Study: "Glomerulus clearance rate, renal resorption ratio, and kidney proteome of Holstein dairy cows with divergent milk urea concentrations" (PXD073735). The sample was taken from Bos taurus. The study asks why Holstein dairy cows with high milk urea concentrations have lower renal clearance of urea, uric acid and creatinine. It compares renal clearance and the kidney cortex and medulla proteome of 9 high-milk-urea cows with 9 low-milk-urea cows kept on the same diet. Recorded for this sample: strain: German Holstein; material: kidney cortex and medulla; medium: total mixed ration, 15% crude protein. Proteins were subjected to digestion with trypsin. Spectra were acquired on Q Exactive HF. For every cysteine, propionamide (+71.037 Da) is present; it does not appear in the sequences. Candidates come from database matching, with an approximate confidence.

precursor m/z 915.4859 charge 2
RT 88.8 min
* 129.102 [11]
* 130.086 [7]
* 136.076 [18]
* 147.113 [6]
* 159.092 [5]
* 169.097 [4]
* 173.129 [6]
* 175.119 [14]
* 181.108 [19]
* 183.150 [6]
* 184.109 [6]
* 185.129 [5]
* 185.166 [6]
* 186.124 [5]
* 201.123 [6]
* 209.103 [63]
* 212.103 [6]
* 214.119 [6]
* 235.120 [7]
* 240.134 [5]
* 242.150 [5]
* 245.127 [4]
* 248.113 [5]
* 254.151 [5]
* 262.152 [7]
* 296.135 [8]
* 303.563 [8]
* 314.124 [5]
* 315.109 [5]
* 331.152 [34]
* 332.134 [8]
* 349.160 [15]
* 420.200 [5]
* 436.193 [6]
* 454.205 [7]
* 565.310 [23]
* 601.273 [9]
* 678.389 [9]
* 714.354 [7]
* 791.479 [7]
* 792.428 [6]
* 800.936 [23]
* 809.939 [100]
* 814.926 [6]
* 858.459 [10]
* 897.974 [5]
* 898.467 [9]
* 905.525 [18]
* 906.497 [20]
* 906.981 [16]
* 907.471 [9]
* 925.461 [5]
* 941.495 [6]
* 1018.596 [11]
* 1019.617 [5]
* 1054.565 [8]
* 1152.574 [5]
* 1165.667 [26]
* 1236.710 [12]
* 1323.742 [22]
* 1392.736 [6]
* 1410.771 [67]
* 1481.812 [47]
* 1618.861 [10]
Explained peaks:
y1	175.119
internal HA-CO	181.108
a2	184.109
internal HA	209.103
b2	212.103
internal PH	235.120
y2-NH3	245.127
y2	262.152
internal HAS	296.135
b3-H2O	331.152
b3-NH3	332.134
b3	349.160
b4	420.200
y5	565.310
y6	678.389
y7	791.479
y15-H2O²⁺	800.936
y15²⁺	809.939
y16²⁺	858.459
y8	905.525
precursor-NH3²⁺	906.981
b9	925.461
y9	1018.596
b11	1152.574
y10	1165.667
y11	1236.710
y12	1323.742
y13	1410.771
y14	1481.812
y15	1618.861
Candidate: NPHASSAFLNLIGFVSR
Certainty: confident
Runners-up: none
Explained intensity: 72%
Bonds covered: 14 of 16
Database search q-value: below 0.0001
Measured neutral mass: 1828.957 Da